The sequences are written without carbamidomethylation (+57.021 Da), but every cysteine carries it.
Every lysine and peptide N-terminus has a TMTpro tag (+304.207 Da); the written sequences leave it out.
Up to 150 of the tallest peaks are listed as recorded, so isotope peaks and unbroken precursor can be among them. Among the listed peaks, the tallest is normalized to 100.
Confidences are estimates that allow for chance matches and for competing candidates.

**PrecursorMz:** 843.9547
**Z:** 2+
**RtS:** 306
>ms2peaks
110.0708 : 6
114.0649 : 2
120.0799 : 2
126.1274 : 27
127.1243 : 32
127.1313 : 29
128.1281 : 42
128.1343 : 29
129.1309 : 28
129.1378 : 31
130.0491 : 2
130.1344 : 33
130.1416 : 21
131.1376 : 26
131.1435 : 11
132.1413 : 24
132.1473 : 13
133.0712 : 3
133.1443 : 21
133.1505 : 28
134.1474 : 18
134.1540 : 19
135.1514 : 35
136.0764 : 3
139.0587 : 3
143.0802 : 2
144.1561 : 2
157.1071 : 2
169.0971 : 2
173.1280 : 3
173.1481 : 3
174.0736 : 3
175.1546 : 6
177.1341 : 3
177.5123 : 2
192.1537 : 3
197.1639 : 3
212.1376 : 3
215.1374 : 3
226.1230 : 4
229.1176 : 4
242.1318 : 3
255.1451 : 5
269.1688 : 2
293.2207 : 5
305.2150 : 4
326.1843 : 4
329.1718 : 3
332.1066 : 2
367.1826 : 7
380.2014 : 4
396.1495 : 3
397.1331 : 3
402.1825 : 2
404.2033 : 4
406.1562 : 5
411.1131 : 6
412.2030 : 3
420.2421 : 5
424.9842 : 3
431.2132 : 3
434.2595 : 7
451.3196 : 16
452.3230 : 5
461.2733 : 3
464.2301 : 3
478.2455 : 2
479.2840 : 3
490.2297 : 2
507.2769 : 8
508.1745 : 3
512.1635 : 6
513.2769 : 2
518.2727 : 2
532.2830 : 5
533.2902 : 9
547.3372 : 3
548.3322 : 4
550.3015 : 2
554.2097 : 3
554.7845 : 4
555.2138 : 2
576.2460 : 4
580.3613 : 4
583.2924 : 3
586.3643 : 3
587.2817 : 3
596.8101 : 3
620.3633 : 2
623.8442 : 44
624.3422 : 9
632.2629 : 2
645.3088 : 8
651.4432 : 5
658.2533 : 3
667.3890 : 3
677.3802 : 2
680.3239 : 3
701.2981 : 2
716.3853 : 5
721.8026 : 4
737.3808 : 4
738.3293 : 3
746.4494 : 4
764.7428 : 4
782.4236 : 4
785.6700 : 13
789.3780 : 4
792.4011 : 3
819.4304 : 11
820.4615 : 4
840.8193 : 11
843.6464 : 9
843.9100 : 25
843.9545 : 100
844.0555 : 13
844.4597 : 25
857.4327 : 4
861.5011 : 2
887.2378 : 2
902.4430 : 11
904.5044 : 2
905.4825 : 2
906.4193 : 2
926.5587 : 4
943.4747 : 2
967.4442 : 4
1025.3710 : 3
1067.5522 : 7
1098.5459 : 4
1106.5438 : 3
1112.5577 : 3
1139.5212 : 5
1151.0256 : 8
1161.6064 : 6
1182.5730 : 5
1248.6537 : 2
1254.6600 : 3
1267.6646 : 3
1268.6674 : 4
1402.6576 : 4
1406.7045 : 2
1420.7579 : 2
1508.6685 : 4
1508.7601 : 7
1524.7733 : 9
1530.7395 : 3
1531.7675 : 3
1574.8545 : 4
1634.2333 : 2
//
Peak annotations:
451.3196 → y_1 +K
580.3613 → y_2 +E
667.3890 → y_3 +S
782.4236 → y_4 +D
1067.5522 → y_7 +GDI
1267.6646 → y_9 +SL
420.2421 → b_1 +D
507.2769 → b_2 +S
620.3633 → b_3 +L
677.3802 → b_4 +G
792.4011 → b_5 +D
905.4825 → b_6 +I
479.2840 → a_2
843.9545 → prec^2+
305.2150 → whole tag
126.1274 → reporter ion
127.1243 → reporter ion
127.1313 → reporter ion
128.1281 → reporter ion
128.1343 → reporter ion
129.1309 → reporter ion
129.1378 → reporter ion
130.1344 → reporter ion
130.1416 → reporter ion
131.1376 → reporter ion
131.1435 → reporter ion
132.1413 → reporter ion
132.1473 → reporter ion
133.1443 → reporter ion
133.1505 → reporter ion
134.1474 → reporter ion
134.1540 → reporter ion
135.1514 → reporter ion
452.3230 → y_1 iso1
844.4597 → prec^2+ iso1
1268.6674 → y_9 iso1
Peptide call: DSLGDIDSEK - 90%
Modified residues: only the fixed ones; Chemical formula: C59[13C]14H121N13[15N]4O27; Precursor mass error: -1.2 ppm; Bond coverage: 9 of 9; Protein's organism: Homo sapiens; Precursor neutral mass: 1685.895 Da

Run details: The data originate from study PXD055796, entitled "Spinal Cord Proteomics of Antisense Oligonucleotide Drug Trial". The sample derives from Homo sapiens. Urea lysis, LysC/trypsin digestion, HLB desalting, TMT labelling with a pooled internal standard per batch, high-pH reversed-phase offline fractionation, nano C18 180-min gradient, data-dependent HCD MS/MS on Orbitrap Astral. Proteins were cut into peptides with trypsin. Spectra were acquired by HCD fragmentation; the instrument was Orbitrap Astral.